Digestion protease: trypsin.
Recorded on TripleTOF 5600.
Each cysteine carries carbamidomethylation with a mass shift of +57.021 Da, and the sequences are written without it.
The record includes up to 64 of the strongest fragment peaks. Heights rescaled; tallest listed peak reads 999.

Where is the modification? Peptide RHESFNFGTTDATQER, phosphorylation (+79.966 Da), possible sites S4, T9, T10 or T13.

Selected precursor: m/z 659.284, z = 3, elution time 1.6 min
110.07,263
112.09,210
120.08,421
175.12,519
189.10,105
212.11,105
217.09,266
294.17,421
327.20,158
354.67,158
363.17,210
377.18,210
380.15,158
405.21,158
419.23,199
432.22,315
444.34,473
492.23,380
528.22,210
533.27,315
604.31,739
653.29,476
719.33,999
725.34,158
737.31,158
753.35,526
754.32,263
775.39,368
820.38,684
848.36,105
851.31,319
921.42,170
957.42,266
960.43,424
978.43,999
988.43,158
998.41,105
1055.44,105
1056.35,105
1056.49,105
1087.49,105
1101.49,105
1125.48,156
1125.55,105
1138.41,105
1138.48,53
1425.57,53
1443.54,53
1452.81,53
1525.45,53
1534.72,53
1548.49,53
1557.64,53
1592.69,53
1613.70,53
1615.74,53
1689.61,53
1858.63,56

RHES[Phospho]FNFGTTDATQER, modified at S4. Looking at b8^2 at 528.22, b6 at 851.31 and y9 at 978.43, the match is with S4, not with T9. With the modification on S4 there is a fit to y7 at 820.38, b6 at 851.31 and y9 at 978.43; with it on T10 there is not. Take y5 at 604.31, y6 at 719.33 and y9 at 978.43: this evidence fits S4 and not T13.

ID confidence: 99%
Assignments: 110.07 immonium H, 112.09 immonium R-NH3, 120.08 immonium F, 175.12 y1, 212.11 b3^2, 294.17 b2, 377.18 b6-H3PO4^2, 405.21 b3-H2O, 432.22 y3, 492.23 b4-H3PO4, 528.22 b8^2, 533.27 y4, 604.31 y5, 653.29 p-H2O^3, 719.33 y6, 753.35 b6-H3PO4, 820.38 y7, 851.31 b6, 921.42 y8, 957.42 b8-H3PO4, 960.43 y9-H2O, 978.43 y9, 998.41 b7, 1425.57 b12-H2O